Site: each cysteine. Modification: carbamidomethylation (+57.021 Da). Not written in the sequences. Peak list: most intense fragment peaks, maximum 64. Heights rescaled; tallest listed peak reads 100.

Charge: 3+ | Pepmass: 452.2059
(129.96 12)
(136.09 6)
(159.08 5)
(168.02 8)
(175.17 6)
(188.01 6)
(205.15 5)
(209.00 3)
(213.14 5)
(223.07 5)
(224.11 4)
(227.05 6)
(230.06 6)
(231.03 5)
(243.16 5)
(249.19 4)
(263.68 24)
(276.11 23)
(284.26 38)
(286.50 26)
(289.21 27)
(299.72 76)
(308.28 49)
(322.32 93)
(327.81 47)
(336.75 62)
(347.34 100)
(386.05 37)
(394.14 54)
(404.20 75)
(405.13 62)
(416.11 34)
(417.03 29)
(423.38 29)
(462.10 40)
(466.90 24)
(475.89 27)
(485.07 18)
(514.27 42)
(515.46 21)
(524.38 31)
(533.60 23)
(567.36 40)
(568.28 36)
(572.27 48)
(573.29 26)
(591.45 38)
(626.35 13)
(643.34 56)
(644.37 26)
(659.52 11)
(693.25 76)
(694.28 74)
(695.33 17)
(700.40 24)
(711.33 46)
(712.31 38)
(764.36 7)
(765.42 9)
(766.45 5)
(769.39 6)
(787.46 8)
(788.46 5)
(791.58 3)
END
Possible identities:
1. KEQWAGSYDN[Deamidated]R	toss-up, 40%
Measured neutral mass: 1353.596 Da
Fragment assignments: 322.32 is b5++, 405.13 is y3, 643.34 is b5, 394.14 is b7++, 572.27 is b4, 568.28 is y4, 475.89 is b8++, 286.50 is b4++, 644.37 is b5 13C, 466.90 is b8-H2O++, 700.40 is b6, 533.60 is b9++, 485.07 is y8++, 787.46 is b7, 230.06 is a2, 769.39 is b7-H2O, 136.09 is Y immonium, 175.17 is y1, 159.08 is W immonium

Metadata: Material from Arabidopsis thaliana was analysed. Enzyme used for proteolysis: trypsin. Instrument for these spectra: LTQ Orbitrap Velos. MS2 resolution: low (0.5 m/z tolerance).